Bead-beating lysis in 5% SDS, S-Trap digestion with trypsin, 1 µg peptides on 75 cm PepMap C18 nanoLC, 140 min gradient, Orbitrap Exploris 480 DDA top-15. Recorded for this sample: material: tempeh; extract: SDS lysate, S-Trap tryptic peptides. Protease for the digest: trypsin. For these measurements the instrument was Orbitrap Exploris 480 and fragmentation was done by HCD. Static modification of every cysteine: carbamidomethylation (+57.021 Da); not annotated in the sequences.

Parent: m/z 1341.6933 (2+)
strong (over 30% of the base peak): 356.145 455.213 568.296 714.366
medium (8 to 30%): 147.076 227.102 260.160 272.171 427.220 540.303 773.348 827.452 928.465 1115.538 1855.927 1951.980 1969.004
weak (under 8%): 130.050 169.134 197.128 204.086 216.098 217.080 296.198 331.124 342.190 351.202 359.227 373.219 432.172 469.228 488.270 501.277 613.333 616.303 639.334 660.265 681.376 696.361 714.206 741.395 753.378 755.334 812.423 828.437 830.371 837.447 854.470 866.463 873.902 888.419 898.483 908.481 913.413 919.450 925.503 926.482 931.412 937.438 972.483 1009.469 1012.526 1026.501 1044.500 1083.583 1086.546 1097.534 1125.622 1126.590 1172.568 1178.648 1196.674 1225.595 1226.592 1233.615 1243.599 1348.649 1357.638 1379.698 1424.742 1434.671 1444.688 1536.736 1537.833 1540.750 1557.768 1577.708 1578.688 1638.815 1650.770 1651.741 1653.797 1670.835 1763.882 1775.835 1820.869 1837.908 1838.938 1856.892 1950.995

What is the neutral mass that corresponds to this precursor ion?
From (m/z − 1.00728) × 2 we get 2681.372 Da.

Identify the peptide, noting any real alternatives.
  TNDTPMIGTLAGANSLLNALPEEVIQ - 99%

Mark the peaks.
147.076 → y1
260.160 → y2
359.227 → y3
488.270 → y4
714.366 → y6
827.452 → y7
898.483 → y8
1012.526 → y9
1125.622 → y10
216.098 → b2
331.124 → b3
432.172 → b4
660.265 → b6
773.348 → b7
830.371 → b8
931.412 → b9
1044.500 → b10
1115.538 → b11
1172.568 → b12
1243.599 → b13
1357.638 → b14
1444.688 → b15
1557.768 → b16
1670.835 → b17
1855.927 → b19
1969.004 → b20
130.050 → y1-NH3
696.361 → y6-H2O
755.334 → b7-H2O
913.413 → b9-H2O
1026.501 → b10-H2O
1097.534 → b11-H2O
1225.595 → b13-H2O
1653.797 → b17-NH3
1837.908 → b19-H2O
1950.995 → b20-H2O
1951.980 → b20-NH3
217.080 → int DT
227.102 → int PE
356.145 → int PEE
455.213 → int PEEV
469.228 → int LPEE
568.296 → int PEEVI
613.333 → int PMIGTL
1226.592 → b13-H2O isotope

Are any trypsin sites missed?
Missed sites: 0.

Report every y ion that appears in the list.
y1, y2, y3, y4, y6, y7, y8, y9 and y10.